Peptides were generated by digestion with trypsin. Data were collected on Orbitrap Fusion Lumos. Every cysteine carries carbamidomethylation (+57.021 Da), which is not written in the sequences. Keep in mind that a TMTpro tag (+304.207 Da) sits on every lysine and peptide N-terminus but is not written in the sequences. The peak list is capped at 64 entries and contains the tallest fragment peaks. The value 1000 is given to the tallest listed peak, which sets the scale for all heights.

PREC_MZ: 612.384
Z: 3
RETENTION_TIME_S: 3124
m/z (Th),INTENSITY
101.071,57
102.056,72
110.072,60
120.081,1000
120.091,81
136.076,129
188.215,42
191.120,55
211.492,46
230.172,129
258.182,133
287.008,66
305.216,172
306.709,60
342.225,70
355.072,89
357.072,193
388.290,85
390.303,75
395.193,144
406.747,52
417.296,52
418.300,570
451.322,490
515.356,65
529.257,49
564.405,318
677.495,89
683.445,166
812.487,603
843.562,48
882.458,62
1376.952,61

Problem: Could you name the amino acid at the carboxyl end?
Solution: Lysine, K.

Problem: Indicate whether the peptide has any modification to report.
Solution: No.

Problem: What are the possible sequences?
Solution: {"LPPAEFAQLIK": 0.99}

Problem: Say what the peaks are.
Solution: {"y1": 451.322, "y2": 564.405, "y3": 677.495, "b1": 418.300, "b2": 515.356, "b4": 683.445, "b5": 812.487, "a1": 390.303, "int PPAE": 395.193, "Imm-Q": 101.071, "Imm-E": 102.056, "Imm-F": 120.081, "whole tag": 305.216}

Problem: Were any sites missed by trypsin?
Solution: Zero missed sites.

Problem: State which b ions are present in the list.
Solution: b1, b2, b4 and b5.

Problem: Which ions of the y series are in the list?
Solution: y1, y2 and y3.

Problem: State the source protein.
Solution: Serine/threonine-protein kinase SIK3 (Sik3, Q6P4S6), residues 1035 to 1045.